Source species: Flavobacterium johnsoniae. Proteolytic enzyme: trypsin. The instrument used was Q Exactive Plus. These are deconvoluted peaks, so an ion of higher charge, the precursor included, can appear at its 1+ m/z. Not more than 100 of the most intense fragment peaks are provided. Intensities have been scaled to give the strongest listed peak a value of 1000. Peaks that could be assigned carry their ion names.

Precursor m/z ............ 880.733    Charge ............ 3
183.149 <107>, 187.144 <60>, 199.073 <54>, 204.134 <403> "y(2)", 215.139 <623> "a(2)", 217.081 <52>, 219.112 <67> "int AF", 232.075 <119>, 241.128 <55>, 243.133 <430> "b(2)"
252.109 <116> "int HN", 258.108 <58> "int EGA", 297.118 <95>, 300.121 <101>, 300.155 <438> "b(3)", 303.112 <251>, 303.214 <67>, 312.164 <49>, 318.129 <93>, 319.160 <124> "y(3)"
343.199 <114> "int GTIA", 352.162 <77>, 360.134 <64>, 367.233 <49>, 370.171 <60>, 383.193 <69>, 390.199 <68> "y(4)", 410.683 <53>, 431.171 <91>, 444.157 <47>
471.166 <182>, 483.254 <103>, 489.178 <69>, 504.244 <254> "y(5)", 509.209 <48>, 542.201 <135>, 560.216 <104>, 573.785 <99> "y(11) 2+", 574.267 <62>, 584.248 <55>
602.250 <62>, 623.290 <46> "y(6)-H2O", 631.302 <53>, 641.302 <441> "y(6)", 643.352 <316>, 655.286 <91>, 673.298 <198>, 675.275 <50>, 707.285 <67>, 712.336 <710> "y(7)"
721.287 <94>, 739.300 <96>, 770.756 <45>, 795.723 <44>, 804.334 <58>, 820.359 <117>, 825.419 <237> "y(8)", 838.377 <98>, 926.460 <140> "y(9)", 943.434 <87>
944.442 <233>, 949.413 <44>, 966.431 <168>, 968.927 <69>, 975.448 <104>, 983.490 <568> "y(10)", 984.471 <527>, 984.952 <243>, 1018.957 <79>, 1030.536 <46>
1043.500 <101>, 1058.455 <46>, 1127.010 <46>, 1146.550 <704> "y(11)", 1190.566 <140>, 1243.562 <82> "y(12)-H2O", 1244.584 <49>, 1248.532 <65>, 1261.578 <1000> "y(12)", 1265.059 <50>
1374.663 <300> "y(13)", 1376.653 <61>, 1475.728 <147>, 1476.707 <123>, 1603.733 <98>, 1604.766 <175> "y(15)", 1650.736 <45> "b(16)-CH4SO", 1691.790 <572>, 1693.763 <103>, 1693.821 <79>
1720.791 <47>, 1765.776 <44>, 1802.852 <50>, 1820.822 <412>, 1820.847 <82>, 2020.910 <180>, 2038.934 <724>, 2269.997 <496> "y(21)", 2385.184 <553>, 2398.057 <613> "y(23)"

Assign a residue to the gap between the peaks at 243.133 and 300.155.
The spacing of 57.022 matches glycine (G), whose residue mass is 57.021.

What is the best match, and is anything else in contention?
IEGAGM(ox)AFENETIDYGTIAHNADGK (firm, 99%)

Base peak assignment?
Peak at m/z 1261.578, assigned y(12): the last 12 residues (DYGTIAHNADGK), charge 1+.

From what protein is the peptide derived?
DUF1573 domain-containing protein (SAMN05444388_101189, A0A1M5FZN7), residues 28 to 52.

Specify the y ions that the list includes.
y2, y3, y4, y5, y6, y7, y8, y9, y10, y11, y12, y13, y15, y21 and y23.